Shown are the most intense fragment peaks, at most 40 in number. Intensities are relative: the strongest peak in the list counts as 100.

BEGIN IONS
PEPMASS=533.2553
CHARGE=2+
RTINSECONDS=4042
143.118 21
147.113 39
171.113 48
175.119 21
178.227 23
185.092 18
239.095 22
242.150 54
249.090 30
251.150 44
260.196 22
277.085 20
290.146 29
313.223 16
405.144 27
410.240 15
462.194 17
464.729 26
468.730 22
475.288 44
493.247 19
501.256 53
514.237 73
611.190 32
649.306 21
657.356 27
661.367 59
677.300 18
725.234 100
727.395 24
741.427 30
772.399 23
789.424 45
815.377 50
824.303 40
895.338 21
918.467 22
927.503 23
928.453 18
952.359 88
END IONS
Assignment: M[Oxidation]EQWSQLK
Confidence: 0.99
Not ruled out: n/a
Molecular formula: C46H72N12O15S
Calculated monoisotopic mass: 1064.4961 Da
Precursor mass error: -0.0 ppm
Bond coverage: 6 of 7
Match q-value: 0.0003
Measured neutral mass: 1064.496 Da
Peptide ends: one end was not made by the enzyme
Residues whose order the peaks leave open: S5-Q6
Explained peaks:
147.113,y1
249.090,a2
260.196,y2
277.085,b2
405.144,b3
475.288,y4
501.256,parent-CH4SO++
661.367,y5
772.399,y6-NH3
789.424,y6
918.467,y7

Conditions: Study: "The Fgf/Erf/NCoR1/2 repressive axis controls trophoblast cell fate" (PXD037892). The sample originates from Mus musculus. The sample: strain: TSGFP trophoblast stem cell line; material: trophoblast stem cells; genotype: Tbl1x-3xFlag overexpression; treatment: PD0325901; dose: 3 µM; extract: anti-FLAG co-immunoprecipitation of nuclear extract, on-bead digest; method: Orbitrap Fusion Lumos. The digesting enzyme was trypsin. The fragments were produced by HCD.